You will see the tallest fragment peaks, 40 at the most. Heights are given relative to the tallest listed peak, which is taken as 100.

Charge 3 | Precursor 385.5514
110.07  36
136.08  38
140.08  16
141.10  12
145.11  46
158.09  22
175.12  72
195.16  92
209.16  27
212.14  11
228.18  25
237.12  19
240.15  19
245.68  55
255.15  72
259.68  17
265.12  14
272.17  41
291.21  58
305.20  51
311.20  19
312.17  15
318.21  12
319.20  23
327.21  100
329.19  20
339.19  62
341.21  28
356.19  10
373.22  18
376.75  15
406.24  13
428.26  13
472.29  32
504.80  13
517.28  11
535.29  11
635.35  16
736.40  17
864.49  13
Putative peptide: (+144.10)-GHPALEDK(+144.10)
Assignment confidence: 0.99
Mods: an iTRAQ 4-plex tag on the N-terminus and an iTRAQ 4-plex tag on K8 | Chemical formula: C45[13C]6H83N13[15N]2O15 | Calculated monoisotopic mass: 1153.6335 Da | Intensity explained: 21% | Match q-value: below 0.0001 | Protein's organism: Mus musculus | Residues the ladder does not order: G1-H2, P3-L5
What each peak is:
110.07  36 (immonium H)
136.08  38 (?)
140.08  16 (?)
141.10  12 (?)
145.11  46 (whole tag)
158.09  22 (?)
175.12  72 (?)
195.16  92 (?)
209.16  27 (?)
212.14  11 (?)
228.18  25 (?)
237.12  19 (?)
240.15  19 (?)
245.68  55 (?)
255.15  72 (?)
259.68  17 (?)
265.12  14 (?)
272.17  41 (?)
291.21  58 (y1+)
305.20  51 (?)
311.20  19 (a2+)
312.17  15 (?)
318.21  12 (?)
319.20  23 (?)
327.21  100 (?)
329.19  20 (?)
339.19  62 (b2+)
341.21  28 (?)
356.19  10 (?)
373.22  18 (?)
376.75  15 (?)
406.24  13 (y2+)
428.26  13 (?)
472.29  32 (?)
504.80  13 (?)
517.28  11 (y3-H2O+)
535.29  11 (y3+)
635.35  16 (?)
736.40  17 (?)
864.49  13 (?)

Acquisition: Sample origin: Mus musculus. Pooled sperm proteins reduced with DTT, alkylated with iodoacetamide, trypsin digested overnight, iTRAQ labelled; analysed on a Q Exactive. Experimental condition: material: sperm; itraq mix: Cmtm4 knockout and wild type. Enzymatic digestion was performed using trypsin. MS instrument: Q Exactive.